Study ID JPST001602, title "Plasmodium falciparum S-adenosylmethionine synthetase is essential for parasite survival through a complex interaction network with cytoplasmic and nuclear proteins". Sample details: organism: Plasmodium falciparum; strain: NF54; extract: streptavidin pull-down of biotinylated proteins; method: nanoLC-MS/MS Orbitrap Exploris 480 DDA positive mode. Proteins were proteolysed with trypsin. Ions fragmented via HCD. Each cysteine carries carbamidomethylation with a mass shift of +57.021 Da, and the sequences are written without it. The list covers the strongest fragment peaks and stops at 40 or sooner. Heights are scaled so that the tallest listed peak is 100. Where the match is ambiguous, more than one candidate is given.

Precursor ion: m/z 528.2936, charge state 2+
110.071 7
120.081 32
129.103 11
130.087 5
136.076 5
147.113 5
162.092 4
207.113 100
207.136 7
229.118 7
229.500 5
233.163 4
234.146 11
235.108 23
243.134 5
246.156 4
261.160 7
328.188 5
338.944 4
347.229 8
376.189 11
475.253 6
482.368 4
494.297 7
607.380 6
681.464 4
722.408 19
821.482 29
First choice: SFVDIFLSK
Confidence: near certain
Modified residues: none
Elemental formula: C51H78N10O14
Theoretical neutral mass: 1054.5699 Da
Share of listed intensity explained: 86%
Bonds covered: 7 of 8
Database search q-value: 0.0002
Order not shown by the fragments: S1-F2
Interpreted peaks:
y1: 147.113
y2: 234.146
y3: 347.229
y4: 494.297
y5: 607.380
y6: 722.408
y7: 821.482
b2: 235.108
y1-H2O: 129.103
y1-NH3: 130.087
a2: 207.113
int DI: 229.118
int IF-CO: 233.163
int IF: 261.160
int VDI: 328.188
int DIF: 376.189
int FVDI: 475.253
imm(F): 120.081